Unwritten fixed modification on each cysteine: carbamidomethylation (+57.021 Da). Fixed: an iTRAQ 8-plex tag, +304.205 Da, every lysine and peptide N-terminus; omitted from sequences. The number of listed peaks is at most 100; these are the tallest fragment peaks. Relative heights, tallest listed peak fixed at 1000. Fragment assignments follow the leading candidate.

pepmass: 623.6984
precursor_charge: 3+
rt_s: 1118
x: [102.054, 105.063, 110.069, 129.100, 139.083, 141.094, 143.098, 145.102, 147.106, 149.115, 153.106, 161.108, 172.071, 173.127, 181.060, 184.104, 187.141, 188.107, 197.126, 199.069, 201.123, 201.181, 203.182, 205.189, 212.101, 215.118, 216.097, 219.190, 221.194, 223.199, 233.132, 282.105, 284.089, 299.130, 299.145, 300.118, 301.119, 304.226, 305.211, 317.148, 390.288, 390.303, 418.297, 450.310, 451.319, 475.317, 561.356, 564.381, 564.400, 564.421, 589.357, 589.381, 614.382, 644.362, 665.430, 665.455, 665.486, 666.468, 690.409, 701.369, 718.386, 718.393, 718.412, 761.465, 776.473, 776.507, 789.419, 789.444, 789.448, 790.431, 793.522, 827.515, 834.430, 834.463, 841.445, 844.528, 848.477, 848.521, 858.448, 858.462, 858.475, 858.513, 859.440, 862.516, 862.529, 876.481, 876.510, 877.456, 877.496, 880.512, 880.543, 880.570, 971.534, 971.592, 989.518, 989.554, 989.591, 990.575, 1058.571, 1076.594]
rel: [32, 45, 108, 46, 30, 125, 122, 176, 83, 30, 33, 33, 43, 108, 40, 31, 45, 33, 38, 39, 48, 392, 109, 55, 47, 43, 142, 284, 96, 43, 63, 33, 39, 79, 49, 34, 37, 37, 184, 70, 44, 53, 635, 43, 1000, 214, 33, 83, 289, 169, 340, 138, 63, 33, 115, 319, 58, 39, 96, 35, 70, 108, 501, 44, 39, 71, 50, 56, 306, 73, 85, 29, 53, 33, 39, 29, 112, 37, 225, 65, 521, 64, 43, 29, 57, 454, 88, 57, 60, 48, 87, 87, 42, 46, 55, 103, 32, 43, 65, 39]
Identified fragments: 102.054 (imm E); 172.071 (int(GN)); 173.127 (int(SI-CO)); 201.123 (int(SI)); 216.097 (int(SQ)); 305.211 (cleaved tag); 317.148 (int(SQT)); 390.303 (a1); 418.297 (b1); 451.319 (y1); 475.317 (b2); 561.356 (a3); 564.400 (y2); 589.357 (b3); 665.455 (y3); 690.409 (a4); 701.369 (b4-NH3); 718.412 (b4); 776.473 (y4-NH3); 789.444 (b5); 793.522 (y4); 848.477 (a6); 858.462 (b6-H2O); 859.440 (b6-NH3); 862.529 (y5-H2O); 876.481 (b6); 880.543 (y5); 971.534 (b7-H2O); 989.554 (b7); 1058.571 (b8-H2O); 1076.594 (b8)
Interpretation: LGNEASISQTIK (0.99)
PTMs: only the fixed ones
Elemental formula: C67[13C]14H141N21[15N]2O26
Theoretical neutral mass: 1868.0829 Da
Precursor error: -5.1 ppm
Explained intensity: 49%
Observed mass: 1868.073 Da
Order not shown by the fragments: none

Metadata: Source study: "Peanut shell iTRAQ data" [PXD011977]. Species: Arachis hypogaea. enzyme=trypsin. Analysis was carried out on TripleTOF 5600.